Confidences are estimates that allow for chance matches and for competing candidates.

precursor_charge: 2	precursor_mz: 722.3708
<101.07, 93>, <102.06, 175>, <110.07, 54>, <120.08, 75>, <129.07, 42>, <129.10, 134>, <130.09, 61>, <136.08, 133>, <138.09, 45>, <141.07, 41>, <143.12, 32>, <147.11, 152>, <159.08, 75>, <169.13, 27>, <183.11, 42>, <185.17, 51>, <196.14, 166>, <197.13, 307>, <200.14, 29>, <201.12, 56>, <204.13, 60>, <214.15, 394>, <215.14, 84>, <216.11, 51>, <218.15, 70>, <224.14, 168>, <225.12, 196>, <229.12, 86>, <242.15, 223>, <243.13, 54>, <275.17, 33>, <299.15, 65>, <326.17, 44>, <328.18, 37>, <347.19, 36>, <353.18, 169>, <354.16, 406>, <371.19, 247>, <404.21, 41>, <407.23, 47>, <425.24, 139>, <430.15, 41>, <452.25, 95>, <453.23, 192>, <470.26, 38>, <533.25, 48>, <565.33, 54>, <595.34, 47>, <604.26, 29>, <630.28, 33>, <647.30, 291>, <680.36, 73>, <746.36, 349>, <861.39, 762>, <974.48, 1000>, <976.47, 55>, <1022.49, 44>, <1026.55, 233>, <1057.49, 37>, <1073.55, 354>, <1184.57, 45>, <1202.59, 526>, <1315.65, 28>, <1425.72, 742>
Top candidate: QLEVLDVNEE[Carbamidomethyl]AK
Estimated confidence: tentative
Close rivals: QLEVLDVNE[Carbamidomethyl]EAK, doubtful
The doubt is over which residue is modified.
Measured neutral mass: 1442.727 Da
Explained peaks (best match):
<101.07, 93> = a1, <102.06, 175> = E immonium, <110.07, 54> = ?, <120.08, 75> = ?, <129.07, 42> = ?, <129.10, 134> = y1-H2O, <130.09, 61> = y1-NH3, <136.08, 133> = ?, <138.09, 45> = ?, <141.07, 41> = ?, <143.12, 32> = ?, <147.11, 152> = y1, <159.08, 75> = ?, <169.13, 27> = ?, <183.11, 42> = ?, <185.17, 51> = ?, <196.14, 166> = ?, <197.13, 307> = ?, <200.14, 29> = y2-H2O, <201.12, 56> = y2-NH3, <204.13, 60> = ?, <214.15, 394> = a2, <215.14, 84> = int(LE-CO), <216.11, 51> = ?, <218.15, 70> = y2, <224.14, 168> = b2-H2O, <225.12, 196> = b2-NH3, <229.12, 86> = int(EV), <242.15, 223> = b2, <243.13, 54> = int(LE), <275.17, 33> = ?, <299.15, 65> = ?, <326.17, 44> = ?, <328.18, 37> = ?, <347.19, 36> = ?, <353.18, 169> = b3-H2O, <354.16, 406> = b3-NH3, <371.19, 247> = b3, <404.21, 41> = y3, <407.23, 47> = ?, <425.24, 139> = ?, <430.15, 41> = int(NEE[Carbamidomethyl]), <452.25, 95> = b4-H2O, <453.23, 192> = b4-NH3, <470.26, 38> = b4, <533.25, 48> = y4, <565.33, 54> = b5-H2O, <595.34, 47> = ?, <604.26, 29> = ?, <630.28, 33> = y5-NH3, <647.30, 291> = y5, <680.36, 73> = b6-H2O, <746.36, 349> = y6, <861.39, 762> = y7, <974.48, 1000> = y8, <976.47, 55> = ?, <1022.49, 44> = ?, <1026.55, 233> = ?, <1057.49, 37> = ?, <1073.55, 354> = y9, <1184.57, 45> = y10-H2O, <1202.59, 526> = y10, <1315.65, 28> = ?, <1425.72, 742> = ?

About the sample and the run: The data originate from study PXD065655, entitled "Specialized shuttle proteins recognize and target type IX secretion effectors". Sample from Flavobacterium johnsoniae. Sample conditions: strain: CJ1827 (streptomycin-resistant derivative of ATCC 17061); material: cell lysate; medium: Casitone Yeast Extract (CYE); extract: anti-GFP co-immunoprecipitation after DSSO cross-linking. Enzyme used for proteolysis: trypsin. Instrument for these spectra: Q Exactive Plus. Charge deconvolution was applied to those fragments whose charge was readable.